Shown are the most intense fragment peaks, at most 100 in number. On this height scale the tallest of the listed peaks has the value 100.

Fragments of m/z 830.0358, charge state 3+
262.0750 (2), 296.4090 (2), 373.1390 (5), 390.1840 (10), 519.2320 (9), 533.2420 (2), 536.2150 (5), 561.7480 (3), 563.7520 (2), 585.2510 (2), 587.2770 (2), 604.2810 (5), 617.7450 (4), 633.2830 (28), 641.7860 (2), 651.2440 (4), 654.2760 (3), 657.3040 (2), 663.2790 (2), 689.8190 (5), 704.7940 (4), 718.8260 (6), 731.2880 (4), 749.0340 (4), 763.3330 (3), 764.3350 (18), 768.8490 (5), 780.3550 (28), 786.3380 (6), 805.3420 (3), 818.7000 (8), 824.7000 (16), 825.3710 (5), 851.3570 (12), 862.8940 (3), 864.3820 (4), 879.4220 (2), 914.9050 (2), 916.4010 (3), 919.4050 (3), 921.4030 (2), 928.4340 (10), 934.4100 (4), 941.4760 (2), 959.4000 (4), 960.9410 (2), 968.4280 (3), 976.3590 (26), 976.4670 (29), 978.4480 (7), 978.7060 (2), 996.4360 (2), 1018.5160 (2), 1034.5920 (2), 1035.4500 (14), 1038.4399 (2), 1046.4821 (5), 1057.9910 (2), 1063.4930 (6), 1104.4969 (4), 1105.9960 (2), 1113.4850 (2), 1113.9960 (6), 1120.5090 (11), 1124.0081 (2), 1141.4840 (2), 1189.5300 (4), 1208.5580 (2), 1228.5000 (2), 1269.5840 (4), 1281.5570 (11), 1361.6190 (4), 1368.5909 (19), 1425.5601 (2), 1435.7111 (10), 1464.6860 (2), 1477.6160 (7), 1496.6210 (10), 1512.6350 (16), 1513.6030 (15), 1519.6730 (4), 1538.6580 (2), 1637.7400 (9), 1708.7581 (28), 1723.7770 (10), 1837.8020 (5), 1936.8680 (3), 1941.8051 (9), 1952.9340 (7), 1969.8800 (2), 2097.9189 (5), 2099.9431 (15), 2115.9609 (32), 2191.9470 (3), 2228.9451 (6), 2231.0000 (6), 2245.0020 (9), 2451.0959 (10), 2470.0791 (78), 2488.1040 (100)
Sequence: (+26)-AM(ox)QYDLSTTGGNSGSPVFNEKNE (confidence 80%) / none of these (confidence 20%)
Neutral mass: 2487.086 Da
Fragment ions: 519.2320 -> y4 | 536.2150 -> b4 | 604.2810 -> y11 2+ | 633.2830 -> y5 | 651.2440 -> b5 | 689.8190 -> y13 2+ | 763.3330 -> y6-NH3 | 764.3350 -> b6 | 768.8490 -> y15 2+ | 780.3550 -> y6 | 851.3570 -> b7 | 862.8940 -> y17 2+ | 879.4220 -> y7 | 934.4100 -> b8-H2O | 968.4280 -> y19-NH3 2+ | 976.4670 -> y8 | 1035.4500 -> b9-H2O | 1046.4821 -> y9-NH3 | 1063.4930 -> y9 | 1113.4850 -> y21-H2O 2+ | 1113.9960 -> b21 2+ | 1120.5090 -> y10 | 1189.5300 -> y11-H2O | 1281.5570 -> b12 | 1361.6190 -> y13-NH3 | 1368.5909 -> b13 | 1512.6350 -> b15 | 1519.6730 -> y15-NH3 | 1637.7400 -> y16 | 1708.7581 -> b17 | 1837.8020 -> b18-H2O | 1969.8800 -> b19 | 2097.9189 -> y20-H2O | 2115.9609 -> y20 | 2488.1040 -> p

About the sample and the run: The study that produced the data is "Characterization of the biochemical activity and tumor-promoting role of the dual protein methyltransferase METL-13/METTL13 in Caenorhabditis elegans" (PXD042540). Organism(s): Caenorhabditis elegans. The proteins were cleaved with Glu-C.